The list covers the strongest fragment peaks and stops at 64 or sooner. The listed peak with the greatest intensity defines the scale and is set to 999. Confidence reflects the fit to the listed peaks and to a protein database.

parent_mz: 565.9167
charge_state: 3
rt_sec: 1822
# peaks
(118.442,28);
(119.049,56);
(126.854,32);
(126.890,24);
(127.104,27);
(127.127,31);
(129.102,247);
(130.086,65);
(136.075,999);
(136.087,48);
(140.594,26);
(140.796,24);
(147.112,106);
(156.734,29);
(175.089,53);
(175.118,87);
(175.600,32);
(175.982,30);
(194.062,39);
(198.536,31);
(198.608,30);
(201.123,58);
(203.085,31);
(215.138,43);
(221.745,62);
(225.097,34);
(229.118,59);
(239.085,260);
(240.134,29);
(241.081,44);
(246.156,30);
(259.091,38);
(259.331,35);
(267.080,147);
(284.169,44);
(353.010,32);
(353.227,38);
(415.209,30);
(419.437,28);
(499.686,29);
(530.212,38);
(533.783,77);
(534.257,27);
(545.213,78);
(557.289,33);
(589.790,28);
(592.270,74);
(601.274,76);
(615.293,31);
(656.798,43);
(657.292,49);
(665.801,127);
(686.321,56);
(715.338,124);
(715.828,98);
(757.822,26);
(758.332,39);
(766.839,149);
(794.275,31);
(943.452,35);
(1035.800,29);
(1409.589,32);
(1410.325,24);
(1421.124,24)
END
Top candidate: YCVEEEEKAAEMHK - 99%
Calculated monoisotopic mass: 1694.7280 Da
Share of listed intensity explained: 67%
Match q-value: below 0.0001
Protein match: General transcription factor II-I (GTF2I, P78347)
Location: 79-92
Organism: Homo sapiens
Precursor neutral mass: 1694.728 Da
Order not shown by the fragments: E7-K8, A10-E11
Assigned peaks:
147.112 → y(1)
284.169 → y(2)
415.209 → y(3)
615.293 → y(5)
686.321 → y(6)
943.452 → y(8)
601.274 → y(10)^2
665.801 → y(11)^2
715.338 → y(12)^2
766.839 → y(13)^2
267.080 → b(2)
129.102 → y(1)-H2O
130.086 → y(1)-NH3
592.270 → y(10)-H2O^2
656.798 → y(11)-H2O^2
657.292 → y(11)-NH3^2
757.822 → y(13)-H2O^2
758.332 → y(13)-NH3^2
239.085 → a(2)
175.089 → int CV-CO
201.123 → int VE-CO
203.085 → int CV
229.118 → int VE
241.081 → int EE-H2O
259.091 → int EE
136.075 → immonium Y

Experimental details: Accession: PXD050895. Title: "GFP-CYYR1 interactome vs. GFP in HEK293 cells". The sample comes from Homo sapiens. Recorded for this sample: strain: HEK293; material: cell lysate; extract: GFP-Trap affinity pull-down. Digestion enzyme: trypsin. Fragmentation by HCD; spectra measured on Q Exactive HF-X.